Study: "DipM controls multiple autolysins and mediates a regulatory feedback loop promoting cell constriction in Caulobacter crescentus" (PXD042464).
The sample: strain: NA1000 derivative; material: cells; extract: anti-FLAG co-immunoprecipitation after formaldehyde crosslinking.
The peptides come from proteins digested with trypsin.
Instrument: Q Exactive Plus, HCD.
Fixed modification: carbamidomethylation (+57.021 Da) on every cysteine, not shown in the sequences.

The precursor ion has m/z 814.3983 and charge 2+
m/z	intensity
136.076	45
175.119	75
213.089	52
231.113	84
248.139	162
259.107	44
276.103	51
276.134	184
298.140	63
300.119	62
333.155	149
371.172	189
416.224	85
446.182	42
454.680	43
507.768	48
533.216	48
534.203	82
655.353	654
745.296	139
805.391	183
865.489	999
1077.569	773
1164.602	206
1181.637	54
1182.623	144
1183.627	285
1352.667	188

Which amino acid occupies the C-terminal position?
The residue is arginine (R).

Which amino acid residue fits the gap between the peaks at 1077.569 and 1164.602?
The gap is 87.033, which matches serine (S), residue mass 87.032.

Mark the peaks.
y1 +R 175.119, y4 +GPS 416.224, y7 +PAA 655.353, y9 +PI 865.489, y11 +PD 1077.569, y12 +S 1164.602, y14 +GM 1352.667, b2 +QF 276.134, b3 +G 333.155, b2-NH3 259.107, b4-H2O 446.182, b5-H2O 533.216, b5-NH3 534.203, b7-H2O 745.296, a2 248.139, p-H2O++ 805.391, int(PD) 213.089, int(GMS) 276.103, int(SPD) 300.119

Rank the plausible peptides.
{"QFGMSPDPIPAAGPSR": "99%"}

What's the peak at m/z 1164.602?
You are looking at y12 at m/z 1164.602, which corresponds to the last 12 residues (SPDPIPAAGPSR), charge 1+.

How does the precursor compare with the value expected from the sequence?
With a calculated m/z of 814.3985, the error comes to -0.2 ppm.

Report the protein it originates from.
Translation initiation factor IF-2 (CCNA_02719, A0A0H3CBA9), residues 153 to 168.

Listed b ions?
b2 and b3.